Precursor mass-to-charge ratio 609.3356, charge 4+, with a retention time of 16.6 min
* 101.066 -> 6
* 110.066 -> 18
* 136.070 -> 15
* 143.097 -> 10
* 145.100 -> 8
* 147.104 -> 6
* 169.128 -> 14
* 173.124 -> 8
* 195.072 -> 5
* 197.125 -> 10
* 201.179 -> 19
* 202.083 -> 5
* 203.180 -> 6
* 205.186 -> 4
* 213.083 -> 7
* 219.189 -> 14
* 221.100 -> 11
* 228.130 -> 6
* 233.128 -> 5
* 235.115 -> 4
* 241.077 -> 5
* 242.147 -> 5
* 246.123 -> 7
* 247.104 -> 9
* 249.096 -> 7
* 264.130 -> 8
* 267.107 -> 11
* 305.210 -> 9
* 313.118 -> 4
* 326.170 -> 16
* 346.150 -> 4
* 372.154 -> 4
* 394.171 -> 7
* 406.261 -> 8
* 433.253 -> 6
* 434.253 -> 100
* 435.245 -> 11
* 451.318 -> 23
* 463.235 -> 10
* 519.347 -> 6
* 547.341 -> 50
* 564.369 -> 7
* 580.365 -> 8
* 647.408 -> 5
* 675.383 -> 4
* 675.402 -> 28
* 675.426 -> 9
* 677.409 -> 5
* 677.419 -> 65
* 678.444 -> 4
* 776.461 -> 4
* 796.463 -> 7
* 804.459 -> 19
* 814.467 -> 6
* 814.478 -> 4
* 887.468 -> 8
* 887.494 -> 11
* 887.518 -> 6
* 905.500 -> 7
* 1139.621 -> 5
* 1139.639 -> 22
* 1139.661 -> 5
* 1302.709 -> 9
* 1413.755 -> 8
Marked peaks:
- y1 +K(itraq8), 451.318
- y2 +E, 580.365
- y3 +P, 677.409
- y4 +H, 814.467
- y7 +PVE, 1139.639
- y8 +Y, 1302.709
- b1 +(itraq8)-E, 434.253
- b2 +L, 547.341
- b3 +Q, 675.402
- b5 +ET, 905.500
- y4-H2O, 796.463
- y9-NH3, 1413.755
- b5-H2O, 887.468
- a1, 406.261
- a2, 519.347
- a3, 647.408
- int EH, 267.107
- int PVE, 326.170
- int PVEH, 463.235
Candidate sequences:
- (itraq8)-ELQETVQYPVEHPEK(itraq8) (99%)
Chemical formula: C95[13C]14H172N26[15N]2O34; Calculated monoisotopic mass: 2433.3001 Da; Precursor error: +5.4 ppm; Matched intensity: 45%; Cleavages seen: 10 of 14; Order taken from the database: E4-T5, V6-Q7, P9-E11

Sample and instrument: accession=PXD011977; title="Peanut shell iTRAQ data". Organism: Arachis hypogaea. Digestion of the proteins employed trypsin. The mass spectrometer was TripleTOF 5600.